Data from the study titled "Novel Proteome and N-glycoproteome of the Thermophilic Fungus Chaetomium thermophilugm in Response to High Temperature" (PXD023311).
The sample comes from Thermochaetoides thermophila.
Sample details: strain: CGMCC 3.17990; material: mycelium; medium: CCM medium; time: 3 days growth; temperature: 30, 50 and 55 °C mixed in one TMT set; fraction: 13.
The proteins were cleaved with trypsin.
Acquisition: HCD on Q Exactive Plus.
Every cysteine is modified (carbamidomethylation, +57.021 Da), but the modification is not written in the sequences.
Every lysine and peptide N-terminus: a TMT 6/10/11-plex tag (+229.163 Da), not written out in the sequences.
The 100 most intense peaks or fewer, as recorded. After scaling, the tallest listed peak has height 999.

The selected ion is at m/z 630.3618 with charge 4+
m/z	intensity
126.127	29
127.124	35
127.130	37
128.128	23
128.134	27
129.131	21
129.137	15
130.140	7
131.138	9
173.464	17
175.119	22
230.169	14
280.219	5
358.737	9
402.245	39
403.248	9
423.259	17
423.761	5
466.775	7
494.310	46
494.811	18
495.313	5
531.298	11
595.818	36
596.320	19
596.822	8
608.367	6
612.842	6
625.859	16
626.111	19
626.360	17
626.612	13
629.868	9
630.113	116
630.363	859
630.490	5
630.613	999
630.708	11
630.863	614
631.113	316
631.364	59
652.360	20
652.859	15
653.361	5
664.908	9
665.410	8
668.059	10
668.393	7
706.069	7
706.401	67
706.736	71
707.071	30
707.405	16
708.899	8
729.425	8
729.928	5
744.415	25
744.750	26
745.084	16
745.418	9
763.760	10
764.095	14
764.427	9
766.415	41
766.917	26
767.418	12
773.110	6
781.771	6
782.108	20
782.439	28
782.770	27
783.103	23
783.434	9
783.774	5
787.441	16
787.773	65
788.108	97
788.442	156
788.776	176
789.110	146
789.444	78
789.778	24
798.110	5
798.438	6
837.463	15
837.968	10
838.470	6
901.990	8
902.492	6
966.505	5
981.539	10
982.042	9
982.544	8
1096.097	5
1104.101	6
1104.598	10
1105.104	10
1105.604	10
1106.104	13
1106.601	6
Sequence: KEESEEILDKIDNLR [very high, 99%]
Elemental formula: C101[13C]12H191N24[15N]3O36
Backbone bonds with an ion: 13 of 14
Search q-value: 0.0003
Protein: Probable endonuclease LCL3 (CTHT_0013430, G0S1F7)
Location: 112-126
Protein's organism: Chaetomium thermophilum
Stretches of unproven order: K10-I11
Peak assignments: reporter ion 126.127, reporter ion 127.124, reporter ion 127.130, reporter ion 128.128, reporter ion 128.134, reporter ion 129.131, reporter ion 129.137, reporter ion 130.140, reporter ion 131.138, y1 175.119, cleaved tag 230.169, b2++ 358.737, y3 402.245, y3 13C 403.248, b3++ 423.259, b3++ 13C 423.761, b4++ 466.775, y6++ 494.310, y6++ 13C 494.811, y6++ 13C2 495.313, b5++ 531.298, b6++ 595.818, b6++ 13C 596.320, b6++ 13C2 596.822, y8++ 608.367, p-H2O++++ 625.859, p-NH3++++ 626.111, p-NH3++++ 13C 626.360, p-NH3++++ 13C2 626.612, p++++ 630.363, p++++ 13C 630.613, p++++ 13C2 630.863, p++++ 13C3 631.113, b7++ 652.360, b7++ 13C 652.859, b7++ 13C2 653.361, y9++ 664.908, y9++ 13C 665.410, b11+++ 668.059, b11+++ 13C 668.393, b12+++ 706.401, b12+++ 13C 706.736, b12+++ 13C2 707.071, b12+++ 13C3 707.405, b8++ 708.899, y10++ 729.425, y10++ 13C 729.928, b13+++ 744.415, b13+++ 13C 744.750, b13+++ 13C2 745.084, b13+++ 13C3 745.418, b9++ 766.415, b9++ 13C 766.917, b9++ 13C2 767.418, b14+++ 782.108, b14+++ 13C 782.439, b14+++ 13C2 782.770, b14+++ 13C3 783.103, y12++ 837.463, y12++ 13C 837.968, y12++ 13C2 838.470, y13++ 901.990, y13++ 13C 902.492, y14++ 966.505